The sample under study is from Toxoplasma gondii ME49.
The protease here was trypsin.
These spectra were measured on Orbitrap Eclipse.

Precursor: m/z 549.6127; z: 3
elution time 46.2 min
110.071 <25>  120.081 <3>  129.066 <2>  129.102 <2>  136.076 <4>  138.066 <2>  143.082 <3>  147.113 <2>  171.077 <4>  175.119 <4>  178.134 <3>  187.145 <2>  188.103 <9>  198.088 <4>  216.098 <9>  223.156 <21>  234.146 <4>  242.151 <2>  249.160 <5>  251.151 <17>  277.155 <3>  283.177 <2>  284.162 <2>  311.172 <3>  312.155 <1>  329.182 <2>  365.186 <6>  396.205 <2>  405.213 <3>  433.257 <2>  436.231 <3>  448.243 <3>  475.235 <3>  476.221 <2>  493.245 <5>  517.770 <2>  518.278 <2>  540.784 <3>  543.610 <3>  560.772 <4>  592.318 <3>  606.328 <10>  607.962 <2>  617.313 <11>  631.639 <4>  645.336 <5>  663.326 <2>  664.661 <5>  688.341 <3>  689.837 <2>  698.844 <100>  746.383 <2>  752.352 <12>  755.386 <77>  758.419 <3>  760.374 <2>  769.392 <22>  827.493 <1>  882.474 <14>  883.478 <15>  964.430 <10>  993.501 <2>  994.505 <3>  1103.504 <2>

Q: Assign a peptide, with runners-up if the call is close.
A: HLYIRPDC(cam)GVGGFR
Confidence: near certain

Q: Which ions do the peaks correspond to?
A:
698.844  y12++
755.386  y13++
110.071  imm. H
223.156  a2
251.151  b2
752.352  y7
617.313  y11++
964.430  y9
249.160  LY-CO internal
175.119  y1
136.076  imm. Y
560.772  y10++
277.155  LY internal
436.231  y4
592.318  y6
448.243  b7++
120.081  imm. F
543.610  precursor-H2O+++
396.205  b3-H2O
1103.504  y10-NH3
518.278  y5-NH3
663.326  b12++
689.837  y12-H2O++
433.257  YIR internal
746.383  y13-H2O++

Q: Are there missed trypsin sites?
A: Zero missed sites.

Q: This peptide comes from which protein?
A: Ribosomal protein RPS19 (RPS19, S8F069), residues 229 to 242.

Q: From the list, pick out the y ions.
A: y1, y4, y6, y7, y9, y10, y11, y12 and y13.